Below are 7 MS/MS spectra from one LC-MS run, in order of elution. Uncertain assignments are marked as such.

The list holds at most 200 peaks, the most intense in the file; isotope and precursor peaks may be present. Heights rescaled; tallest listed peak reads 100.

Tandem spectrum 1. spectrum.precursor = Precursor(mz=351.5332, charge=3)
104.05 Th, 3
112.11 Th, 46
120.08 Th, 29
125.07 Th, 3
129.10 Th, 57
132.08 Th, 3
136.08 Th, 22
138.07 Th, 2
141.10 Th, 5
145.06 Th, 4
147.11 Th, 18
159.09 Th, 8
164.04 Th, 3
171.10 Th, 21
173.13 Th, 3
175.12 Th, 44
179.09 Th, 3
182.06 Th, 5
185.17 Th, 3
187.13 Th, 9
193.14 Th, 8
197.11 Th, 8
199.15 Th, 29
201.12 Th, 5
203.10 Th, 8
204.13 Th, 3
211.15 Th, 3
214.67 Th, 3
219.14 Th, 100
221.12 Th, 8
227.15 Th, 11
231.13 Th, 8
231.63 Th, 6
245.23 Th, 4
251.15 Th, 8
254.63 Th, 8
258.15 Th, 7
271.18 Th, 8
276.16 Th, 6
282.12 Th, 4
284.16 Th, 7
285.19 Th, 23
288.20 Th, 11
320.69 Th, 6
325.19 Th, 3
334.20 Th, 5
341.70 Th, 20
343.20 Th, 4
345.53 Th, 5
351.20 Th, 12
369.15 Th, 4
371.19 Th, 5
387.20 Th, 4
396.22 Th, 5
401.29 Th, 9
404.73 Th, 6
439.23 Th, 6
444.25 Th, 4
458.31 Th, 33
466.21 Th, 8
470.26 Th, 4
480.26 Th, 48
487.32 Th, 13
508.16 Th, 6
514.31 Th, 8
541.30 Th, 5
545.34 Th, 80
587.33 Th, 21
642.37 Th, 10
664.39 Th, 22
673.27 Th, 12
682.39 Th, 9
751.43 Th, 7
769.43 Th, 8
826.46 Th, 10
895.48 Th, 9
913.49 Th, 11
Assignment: [+26.0157]-ISGSHSGLIR
Confidence: 80%
Identified fragments: 175.12 y(1), 254.63 b(5)(2+), 258.15 int. SGL, 271.18 y(2)-NH3, 282.12 int. GSH, 284.16 b(3), 288.20 y(2), 341.70 y(6)(2+), 345.53 parent-H2O(3+), 369.15 int. SGSH, 371.19 b(4), 401.29 y(3), 404.73 y(8)-H2O(2+), 458.31 y(4), 545.34 y(5), 664.39 y(6)-H2O, 682.39 y(6), 751.43 y(7)-H2O, 769.43 y(7), 826.46 y(8), 895.48 y(9)-H2O, 913.49 y(9)

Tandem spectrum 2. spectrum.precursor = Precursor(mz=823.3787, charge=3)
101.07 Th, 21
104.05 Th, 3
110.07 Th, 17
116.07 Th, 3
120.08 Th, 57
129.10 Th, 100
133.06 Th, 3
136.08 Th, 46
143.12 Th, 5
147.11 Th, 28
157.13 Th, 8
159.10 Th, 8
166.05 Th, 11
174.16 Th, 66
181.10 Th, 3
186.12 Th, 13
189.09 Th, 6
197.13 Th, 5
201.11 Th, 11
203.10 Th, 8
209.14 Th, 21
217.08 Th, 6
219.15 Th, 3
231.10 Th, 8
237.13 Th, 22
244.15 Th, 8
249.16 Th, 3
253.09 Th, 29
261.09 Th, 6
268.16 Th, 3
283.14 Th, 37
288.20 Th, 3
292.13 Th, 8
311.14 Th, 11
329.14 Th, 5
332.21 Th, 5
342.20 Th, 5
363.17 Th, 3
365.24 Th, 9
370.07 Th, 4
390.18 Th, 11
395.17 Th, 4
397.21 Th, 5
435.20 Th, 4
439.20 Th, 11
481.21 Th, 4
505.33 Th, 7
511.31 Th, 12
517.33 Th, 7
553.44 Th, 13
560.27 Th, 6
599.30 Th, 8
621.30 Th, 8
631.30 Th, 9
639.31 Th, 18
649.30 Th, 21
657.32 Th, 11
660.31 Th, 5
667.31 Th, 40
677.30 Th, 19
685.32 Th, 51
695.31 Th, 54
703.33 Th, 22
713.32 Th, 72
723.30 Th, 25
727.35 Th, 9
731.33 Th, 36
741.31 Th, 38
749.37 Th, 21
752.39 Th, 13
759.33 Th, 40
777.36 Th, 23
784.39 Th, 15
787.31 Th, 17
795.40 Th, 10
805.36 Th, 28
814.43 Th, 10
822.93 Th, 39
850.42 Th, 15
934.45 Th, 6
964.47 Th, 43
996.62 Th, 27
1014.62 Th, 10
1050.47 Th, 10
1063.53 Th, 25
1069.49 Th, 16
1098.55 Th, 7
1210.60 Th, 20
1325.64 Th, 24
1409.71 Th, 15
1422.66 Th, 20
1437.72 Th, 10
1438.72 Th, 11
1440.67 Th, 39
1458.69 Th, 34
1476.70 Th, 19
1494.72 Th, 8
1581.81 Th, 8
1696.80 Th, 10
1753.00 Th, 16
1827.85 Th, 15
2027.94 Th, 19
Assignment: FYQAEMEELDFVNTTEESRK isolated at M+2
Confidence: 99%
Identified fragments: 101.07 imm Q, 120.08 imm F, 129.10 y(1)-H2O, 136.08 imm Y, 283.14 a(2), 311.14 b(2), 329.14 int. QAE, 439.20 b(3), 631.30 y(5)-NH3, 749.37 y(6), 784.39 y(13)(2+), 850.42 y(7), 964.47 y(8), 1063.53 y(9), 1069.49 y(18)-H2O(2+), 1210.60 y(10), 1325.64 y(11), 1438.72 y(12), 1696.80 y(14), 1827.85 y(15), 2027.94 y(17)

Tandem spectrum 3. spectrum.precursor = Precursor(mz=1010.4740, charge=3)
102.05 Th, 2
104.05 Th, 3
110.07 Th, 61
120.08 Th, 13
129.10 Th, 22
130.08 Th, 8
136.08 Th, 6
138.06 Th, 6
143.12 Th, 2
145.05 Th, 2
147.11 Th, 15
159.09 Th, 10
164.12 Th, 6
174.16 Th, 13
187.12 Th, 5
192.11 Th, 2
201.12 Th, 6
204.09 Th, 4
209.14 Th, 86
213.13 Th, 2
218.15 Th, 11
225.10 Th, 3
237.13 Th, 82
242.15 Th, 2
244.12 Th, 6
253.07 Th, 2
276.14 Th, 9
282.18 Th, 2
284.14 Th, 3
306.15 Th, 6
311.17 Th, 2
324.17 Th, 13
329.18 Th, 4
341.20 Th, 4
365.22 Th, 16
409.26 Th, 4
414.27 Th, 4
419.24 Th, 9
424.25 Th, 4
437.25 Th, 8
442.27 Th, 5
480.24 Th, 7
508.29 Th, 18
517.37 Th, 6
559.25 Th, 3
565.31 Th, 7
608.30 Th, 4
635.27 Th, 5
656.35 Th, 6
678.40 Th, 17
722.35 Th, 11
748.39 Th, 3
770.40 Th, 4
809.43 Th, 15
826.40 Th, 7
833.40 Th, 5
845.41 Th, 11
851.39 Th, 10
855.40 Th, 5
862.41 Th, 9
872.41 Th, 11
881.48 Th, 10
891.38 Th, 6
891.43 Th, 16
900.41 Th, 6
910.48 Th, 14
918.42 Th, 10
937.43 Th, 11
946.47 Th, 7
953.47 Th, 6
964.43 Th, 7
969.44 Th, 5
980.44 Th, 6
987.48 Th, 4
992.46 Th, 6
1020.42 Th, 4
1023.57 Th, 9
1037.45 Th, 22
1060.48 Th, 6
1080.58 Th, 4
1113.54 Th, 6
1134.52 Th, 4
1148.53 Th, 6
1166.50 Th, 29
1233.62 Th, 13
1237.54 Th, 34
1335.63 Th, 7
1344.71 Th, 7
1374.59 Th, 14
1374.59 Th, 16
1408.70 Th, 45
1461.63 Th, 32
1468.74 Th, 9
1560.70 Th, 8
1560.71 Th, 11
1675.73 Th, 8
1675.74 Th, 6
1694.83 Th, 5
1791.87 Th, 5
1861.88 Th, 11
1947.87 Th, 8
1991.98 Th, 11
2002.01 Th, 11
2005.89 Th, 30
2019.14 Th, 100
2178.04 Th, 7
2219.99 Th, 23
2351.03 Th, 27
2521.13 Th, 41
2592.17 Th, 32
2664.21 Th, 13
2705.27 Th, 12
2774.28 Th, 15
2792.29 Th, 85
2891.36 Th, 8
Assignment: HVSLAGLMTIGSWDVSHAEGEENQDFAK isolated at M+1
Confidence: 99%
Identified fragments: 104.05 imm M, 110.07 imm H, 120.08 imm F, 147.11 y(1), 159.09 imm W, 201.12 y(2)-NH3, 209.14 a(2), 218.15 y(2), 225.10 int. SH, 237.13 b(2), 242.15 int. LAG, 306.15 b(3)-H2O, 329.18 int. SLAG, 365.22 y(3), 409.26 a(4), 419.24 b(4)-H2O, 437.25 b(4), 480.24 y(4), 508.29 b(5), 565.31 b(6), 608.30 y(5), 678.40 b(7), 722.35 y(6), 809.43 b(8), 851.39 y(7), 910.48 b(9), 980.44 y(8), 987.48 b(19)-H2O(2+), 1020.42 y(9)-NH3, 1023.57 b(10), 1037.45 y(9), 1080.58 b(11), 1166.50 y(10), 1237.54 y(11), 1374.59 y(12), 1461.63 y(13), 1468.74 b(14), 1560.70 y(14), 1675.73 y(15), 1791.87 b(17), 1991.98 b(19), 2178.04 b(21), 2219.99 y(20), 2351.03 y(21), 2521.13 y(23), 2592.17 y(24), 2664.21 b(25), 2705.27 y(25), 2774.28 y(26)-H2O, 2792.29 y(26), 2891.36 y(27)

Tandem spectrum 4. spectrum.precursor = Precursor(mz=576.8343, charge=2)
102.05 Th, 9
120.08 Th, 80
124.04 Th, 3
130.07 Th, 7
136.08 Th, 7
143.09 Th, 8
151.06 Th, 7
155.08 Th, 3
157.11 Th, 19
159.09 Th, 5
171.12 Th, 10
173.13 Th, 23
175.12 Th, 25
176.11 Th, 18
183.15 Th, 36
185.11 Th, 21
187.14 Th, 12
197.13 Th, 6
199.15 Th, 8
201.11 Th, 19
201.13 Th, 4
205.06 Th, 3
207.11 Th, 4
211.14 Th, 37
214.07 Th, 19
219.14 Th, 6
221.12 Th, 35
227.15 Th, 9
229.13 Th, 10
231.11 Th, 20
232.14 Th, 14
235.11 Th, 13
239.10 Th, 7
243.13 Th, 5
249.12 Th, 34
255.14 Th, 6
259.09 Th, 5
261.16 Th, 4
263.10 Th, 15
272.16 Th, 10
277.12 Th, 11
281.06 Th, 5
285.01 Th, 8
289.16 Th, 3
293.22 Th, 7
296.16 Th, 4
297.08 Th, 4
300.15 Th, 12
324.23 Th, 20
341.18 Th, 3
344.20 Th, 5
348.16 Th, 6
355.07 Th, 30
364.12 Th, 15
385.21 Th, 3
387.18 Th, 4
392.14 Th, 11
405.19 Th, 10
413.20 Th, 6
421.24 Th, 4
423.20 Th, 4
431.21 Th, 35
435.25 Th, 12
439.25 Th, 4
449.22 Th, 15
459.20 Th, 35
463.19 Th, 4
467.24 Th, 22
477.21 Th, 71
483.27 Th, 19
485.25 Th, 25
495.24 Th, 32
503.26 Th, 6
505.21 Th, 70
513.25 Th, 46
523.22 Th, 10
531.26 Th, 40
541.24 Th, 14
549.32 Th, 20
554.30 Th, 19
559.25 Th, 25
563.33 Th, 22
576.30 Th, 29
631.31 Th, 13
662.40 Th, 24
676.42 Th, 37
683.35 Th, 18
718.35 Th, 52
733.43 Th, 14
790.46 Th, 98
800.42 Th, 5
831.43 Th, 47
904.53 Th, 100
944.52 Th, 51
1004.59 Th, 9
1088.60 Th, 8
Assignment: FTIGAIFLNR isolated at M+1
Confidence: 99%
Identified fragments: 120.08 imm F, 175.12 y(1), 231.11 b(2)-H2O, 289.16 y(2), 344.20 b(3)-H2O, 385.21 y(3)-NH3, 549.32 y(4), 662.40 y(5), 733.43 y(6), 790.46 y(7), 1004.59 y(9)

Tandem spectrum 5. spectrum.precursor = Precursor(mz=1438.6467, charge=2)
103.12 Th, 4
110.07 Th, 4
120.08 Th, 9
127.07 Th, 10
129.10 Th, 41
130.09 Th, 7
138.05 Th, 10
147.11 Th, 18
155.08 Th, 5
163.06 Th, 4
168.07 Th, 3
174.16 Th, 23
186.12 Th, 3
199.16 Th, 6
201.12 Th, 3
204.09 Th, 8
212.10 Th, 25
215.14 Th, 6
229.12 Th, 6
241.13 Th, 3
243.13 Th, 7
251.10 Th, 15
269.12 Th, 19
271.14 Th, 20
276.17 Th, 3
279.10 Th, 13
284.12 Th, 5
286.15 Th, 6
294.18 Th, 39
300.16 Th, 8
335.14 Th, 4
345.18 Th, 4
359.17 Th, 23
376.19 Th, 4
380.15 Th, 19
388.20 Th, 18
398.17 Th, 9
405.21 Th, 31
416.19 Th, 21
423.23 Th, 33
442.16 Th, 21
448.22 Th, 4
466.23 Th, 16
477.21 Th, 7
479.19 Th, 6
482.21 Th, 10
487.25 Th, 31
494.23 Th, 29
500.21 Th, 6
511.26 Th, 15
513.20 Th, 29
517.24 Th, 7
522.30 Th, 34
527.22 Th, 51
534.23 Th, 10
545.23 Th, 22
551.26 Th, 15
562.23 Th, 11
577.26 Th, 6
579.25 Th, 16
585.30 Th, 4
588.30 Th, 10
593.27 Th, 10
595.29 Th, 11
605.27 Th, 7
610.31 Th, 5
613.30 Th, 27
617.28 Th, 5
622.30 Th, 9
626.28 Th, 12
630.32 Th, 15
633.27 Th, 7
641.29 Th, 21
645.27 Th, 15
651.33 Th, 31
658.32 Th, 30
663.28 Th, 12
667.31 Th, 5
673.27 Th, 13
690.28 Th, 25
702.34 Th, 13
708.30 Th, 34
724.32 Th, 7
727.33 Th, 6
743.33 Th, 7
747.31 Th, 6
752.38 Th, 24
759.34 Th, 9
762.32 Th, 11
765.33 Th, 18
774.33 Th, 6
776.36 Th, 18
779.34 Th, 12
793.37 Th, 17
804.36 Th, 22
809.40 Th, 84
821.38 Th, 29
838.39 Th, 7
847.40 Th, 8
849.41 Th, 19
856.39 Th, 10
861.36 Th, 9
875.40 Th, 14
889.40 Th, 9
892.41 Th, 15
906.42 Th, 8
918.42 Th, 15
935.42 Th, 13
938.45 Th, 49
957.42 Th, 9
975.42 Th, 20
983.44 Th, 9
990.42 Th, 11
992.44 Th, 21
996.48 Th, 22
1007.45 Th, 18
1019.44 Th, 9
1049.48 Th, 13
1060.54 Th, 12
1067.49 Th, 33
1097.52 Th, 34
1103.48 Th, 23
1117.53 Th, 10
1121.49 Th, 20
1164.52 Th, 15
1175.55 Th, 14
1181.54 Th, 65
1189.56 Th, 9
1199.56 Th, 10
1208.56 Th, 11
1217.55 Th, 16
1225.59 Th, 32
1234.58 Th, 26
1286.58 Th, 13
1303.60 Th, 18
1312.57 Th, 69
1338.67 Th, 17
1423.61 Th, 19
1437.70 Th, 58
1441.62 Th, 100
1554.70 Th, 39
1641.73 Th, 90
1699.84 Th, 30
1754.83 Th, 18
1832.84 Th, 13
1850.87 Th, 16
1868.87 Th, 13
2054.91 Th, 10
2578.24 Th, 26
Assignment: IEGPNFYADNLSIEMNEEGTEVEFK isolated at M+1
Confidence: 99%
Identified fragments: 120.08 imm F, 129.10 y(1)-H2O, 130.09 y(1)-NH3, 147.11 y(1), 155.08 int. GP, 201.12 int. LS, 212.10 int. PN, 215.14 a(2), 229.12 int. EV, 243.13 b(2), 269.12 int. GPN, 276.17 y(2)-H2O, 284.12 int. EGP, 294.18 y(2), 300.16 b(3), 359.17 int. PNF, 398.17 int. EGPN, 405.21 y(3)-H2O, 416.19 int. GPNF, 423.23 y(3), 494.23 b(5)-NH3, 511.26 b(5), 522.30 y(4), 593.27 int. PNFYA, 630.32 a(6), 641.29 b(6)-NH3, 651.33 y(5), 658.32 b(6), 708.30 int. PNFYAD, 752.38 y(6), 804.36 b(7)-NH3, 809.40 y(7), 821.38 b(7), 875.40 b(8)-NH3, 892.41 b(8), 938.45 y(8), 983.44 y(17)-H2O(2+), 990.42 b(9)-NH3, 992.44 y(17)(2+), 1007.45 b(9), 1019.44 y(18)-NH3(2+), 1049.48 y(9)-H2O, 1067.49 y(9), 1103.48 b(10)-H2O, 1121.49 b(10), 1164.52 y(10)-NH3, 1181.54 y(10), 1217.55 b(11)-NH3, 1234.58 b(11), 1303.60 b(12)-H2O, 1312.57 y(11), 1423.61 y(12)-H2O, 1441.62 y(12), 1554.70 y(13), 1641.73 y(14), 1754.83 y(15), 1850.87 y(16)-H2O, 1868.87 y(16), 2054.91 y(18)

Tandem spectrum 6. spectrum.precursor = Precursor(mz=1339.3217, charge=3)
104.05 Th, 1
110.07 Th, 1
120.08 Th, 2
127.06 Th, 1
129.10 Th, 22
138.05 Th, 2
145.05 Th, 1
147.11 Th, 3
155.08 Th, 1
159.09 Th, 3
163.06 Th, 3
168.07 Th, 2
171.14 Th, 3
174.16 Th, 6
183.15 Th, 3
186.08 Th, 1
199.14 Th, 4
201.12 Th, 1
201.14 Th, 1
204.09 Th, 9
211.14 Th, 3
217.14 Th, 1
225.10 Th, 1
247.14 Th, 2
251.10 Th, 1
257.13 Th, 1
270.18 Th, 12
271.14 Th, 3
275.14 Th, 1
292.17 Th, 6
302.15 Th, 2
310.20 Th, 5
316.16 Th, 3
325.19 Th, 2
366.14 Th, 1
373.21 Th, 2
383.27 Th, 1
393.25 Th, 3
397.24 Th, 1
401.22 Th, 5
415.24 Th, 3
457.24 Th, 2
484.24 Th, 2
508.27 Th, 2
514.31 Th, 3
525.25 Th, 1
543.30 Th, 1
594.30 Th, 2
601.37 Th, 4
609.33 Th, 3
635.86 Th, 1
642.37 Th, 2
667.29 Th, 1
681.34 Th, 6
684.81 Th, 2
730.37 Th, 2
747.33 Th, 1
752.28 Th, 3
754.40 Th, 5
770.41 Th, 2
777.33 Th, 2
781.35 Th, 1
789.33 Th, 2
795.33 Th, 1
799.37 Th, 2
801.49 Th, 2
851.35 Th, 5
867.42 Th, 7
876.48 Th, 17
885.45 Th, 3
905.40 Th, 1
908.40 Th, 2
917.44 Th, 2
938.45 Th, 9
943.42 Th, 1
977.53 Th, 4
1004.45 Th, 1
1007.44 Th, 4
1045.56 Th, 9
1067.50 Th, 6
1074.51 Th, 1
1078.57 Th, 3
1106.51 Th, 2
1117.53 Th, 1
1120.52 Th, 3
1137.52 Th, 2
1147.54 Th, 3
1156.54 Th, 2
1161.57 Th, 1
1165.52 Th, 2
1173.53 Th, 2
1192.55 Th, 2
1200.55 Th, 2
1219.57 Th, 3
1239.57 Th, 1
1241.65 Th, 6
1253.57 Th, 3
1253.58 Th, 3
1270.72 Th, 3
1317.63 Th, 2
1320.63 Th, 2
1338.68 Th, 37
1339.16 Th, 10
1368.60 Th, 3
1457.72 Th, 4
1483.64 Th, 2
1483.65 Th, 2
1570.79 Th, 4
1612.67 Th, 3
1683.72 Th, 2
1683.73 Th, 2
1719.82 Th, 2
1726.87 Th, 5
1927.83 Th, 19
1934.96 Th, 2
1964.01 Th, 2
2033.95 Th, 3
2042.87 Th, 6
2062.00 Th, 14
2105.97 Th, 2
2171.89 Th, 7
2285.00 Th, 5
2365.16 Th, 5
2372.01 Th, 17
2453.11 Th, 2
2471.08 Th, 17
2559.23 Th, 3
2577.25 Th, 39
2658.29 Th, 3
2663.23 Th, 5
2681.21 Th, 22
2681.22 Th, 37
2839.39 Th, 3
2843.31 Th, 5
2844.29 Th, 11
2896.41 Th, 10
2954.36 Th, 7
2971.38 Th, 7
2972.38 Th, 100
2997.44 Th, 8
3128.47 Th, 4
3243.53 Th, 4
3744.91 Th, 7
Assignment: VVAMLQQDMTGYVPDADSEHVGVITDYTTPGLTDFVK isolated at M+3
Confidence: 99%
Identified fragments: 104.05 imm M, 110.07 imm H, 120.08 imm F, 129.10 y(1)-H2O, 147.11 y(1), 199.14 b(2), 270.18 b(3), 302.15 int. VAM, 393.25 y(3), 401.22 b(4), 415.24 int. VAML, 484.24 int. PGLTD, 508.27 y(4), 514.31 b(5), 609.33 y(5), 642.37 b(6), 770.41 b(7), 876.48 y(8), 885.45 b(8), 977.53 y(9), 1078.57 y(10), 1117.53 b(10), 1147.54 y(21)(2+), 1156.54 b(11)-H2O, 1241.65 y(11), 1320.63 b(25)-NH3(2+), 1457.72 y(13), 1570.79 y(14), 1719.82 b(16), 1726.87 y(16), 2365.16 y(22), 2559.23 y(24)-H2O, 2577.25 y(24), 2658.29 y(25)-H2O, 2839.39 y(26), 2896.41 y(27), 2997.44 y(28), 3128.47 y(29), 3243.53 y(30)

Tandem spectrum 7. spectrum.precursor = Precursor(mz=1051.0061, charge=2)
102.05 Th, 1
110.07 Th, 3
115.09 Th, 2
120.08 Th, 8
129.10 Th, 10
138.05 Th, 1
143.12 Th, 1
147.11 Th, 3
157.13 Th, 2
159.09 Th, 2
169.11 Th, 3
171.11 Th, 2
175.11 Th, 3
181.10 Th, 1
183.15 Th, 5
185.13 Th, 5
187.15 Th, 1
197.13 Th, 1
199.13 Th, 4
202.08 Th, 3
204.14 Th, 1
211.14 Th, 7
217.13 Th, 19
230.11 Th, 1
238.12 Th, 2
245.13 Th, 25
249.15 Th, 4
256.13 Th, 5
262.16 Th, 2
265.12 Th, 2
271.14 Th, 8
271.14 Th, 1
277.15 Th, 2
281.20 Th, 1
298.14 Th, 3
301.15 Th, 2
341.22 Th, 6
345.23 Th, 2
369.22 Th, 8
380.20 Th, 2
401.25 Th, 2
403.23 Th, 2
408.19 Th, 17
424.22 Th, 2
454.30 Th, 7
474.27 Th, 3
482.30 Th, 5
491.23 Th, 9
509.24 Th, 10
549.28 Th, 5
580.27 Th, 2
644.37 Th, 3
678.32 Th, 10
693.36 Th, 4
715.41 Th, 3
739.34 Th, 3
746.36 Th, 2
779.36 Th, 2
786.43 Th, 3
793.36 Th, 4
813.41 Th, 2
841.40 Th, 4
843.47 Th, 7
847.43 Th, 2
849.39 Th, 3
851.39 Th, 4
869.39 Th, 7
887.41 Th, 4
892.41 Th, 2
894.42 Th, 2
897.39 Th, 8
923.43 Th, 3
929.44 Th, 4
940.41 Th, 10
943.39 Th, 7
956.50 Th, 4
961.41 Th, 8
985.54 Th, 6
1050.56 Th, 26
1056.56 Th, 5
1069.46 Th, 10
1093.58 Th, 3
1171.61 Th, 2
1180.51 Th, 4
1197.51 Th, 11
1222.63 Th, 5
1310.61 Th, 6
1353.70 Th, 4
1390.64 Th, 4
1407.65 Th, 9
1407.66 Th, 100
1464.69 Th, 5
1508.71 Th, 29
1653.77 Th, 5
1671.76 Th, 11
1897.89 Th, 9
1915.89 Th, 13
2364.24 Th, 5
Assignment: LAPFYTPLQEFDESWTR isolated at M+1
Confidence: 99%
Identified fragments: 120.08 imm F, 157.13 a(2), 159.09 imm W, 183.15 int. PL-CO, 185.13 b(2), 211.14 int. PL, 217.13 int. PF-CO, 245.13 int. PF, 265.12 int. YT, 408.19 int. PFY, 509.24 int. PFYT, 549.28 y(4), 678.32 y(5), 693.36 b(6), 746.36 y(12)-NH3(2+), 793.36 y(6), 940.41 y(7), 1069.46 y(8), 1180.51 y(9)-NH3, 1197.51 y(9), 1310.61 y(10), 1390.64 y(11)-NH3, 1407.66 y(11), 1508.71 y(12), 1653.77 y(13)-H2O, 1671.76 y(13), 1897.89 y(15)-H2O, 1915.89 y(15)

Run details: The sample was digested using trypsin.